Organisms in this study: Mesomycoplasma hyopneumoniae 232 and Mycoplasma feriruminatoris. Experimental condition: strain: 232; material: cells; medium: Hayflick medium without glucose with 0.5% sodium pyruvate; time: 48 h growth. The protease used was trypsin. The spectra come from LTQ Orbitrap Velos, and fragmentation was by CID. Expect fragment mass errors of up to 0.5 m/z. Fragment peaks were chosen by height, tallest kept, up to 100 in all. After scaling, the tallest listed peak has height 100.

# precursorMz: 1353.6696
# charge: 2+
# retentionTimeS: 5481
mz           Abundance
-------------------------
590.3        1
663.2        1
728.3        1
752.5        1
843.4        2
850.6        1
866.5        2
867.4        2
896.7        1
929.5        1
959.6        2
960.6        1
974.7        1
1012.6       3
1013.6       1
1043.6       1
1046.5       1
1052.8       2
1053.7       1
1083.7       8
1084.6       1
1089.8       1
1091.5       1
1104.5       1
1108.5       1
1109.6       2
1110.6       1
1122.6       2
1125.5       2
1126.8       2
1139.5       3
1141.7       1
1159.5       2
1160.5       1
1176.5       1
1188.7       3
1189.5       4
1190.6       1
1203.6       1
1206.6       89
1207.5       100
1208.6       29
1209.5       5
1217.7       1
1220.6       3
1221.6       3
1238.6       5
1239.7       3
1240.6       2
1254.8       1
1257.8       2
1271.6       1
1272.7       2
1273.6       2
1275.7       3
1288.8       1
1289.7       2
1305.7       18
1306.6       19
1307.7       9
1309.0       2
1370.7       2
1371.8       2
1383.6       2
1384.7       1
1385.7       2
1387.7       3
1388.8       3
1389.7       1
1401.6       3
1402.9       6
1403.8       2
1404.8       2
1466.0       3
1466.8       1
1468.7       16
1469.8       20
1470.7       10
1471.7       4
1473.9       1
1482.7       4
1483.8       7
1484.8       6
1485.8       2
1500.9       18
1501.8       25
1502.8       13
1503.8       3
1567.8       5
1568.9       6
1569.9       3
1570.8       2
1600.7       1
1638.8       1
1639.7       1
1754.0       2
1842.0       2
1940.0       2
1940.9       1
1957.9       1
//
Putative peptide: IIDLSPEGENAVYVPGWNYGTAGQR, 0.90
Formula: C121H180N32O39; Bond coverage: 6 of 24; From protein: 46 kDa surface antigen (p46, P0C0J7); Residues: 235-259; Order taken from the database: I1-L4, S5-A11, P15-W17, N18-R25
Peak labels: 866.5 = y_8; 867.4 = y_8 13C; 1122.6 = b_11-NH3; 1126.8 = y_21 2+; 1139.5 = b_11; 1188.7 = y_11-H2O; 1189.5 = y_11-NH3; 1190.6 = y_11-NH3 13C; 1206.6 = y_11; 1220.6 = b_12-H2O; 1221.6 = b_12-NH3; 1238.6 = b_12; 1239.7 = b_12 13C; 1305.7 = y_12; 1306.6 = y_12 13C; 1401.6 = b_13; 1468.7 = y_13; 1482.7 = b_14-H2O; 1483.8 = b_14-NH3; 1484.8 = b_14-NH3 13C; 1500.9 = b_14; 1567.8 = y_14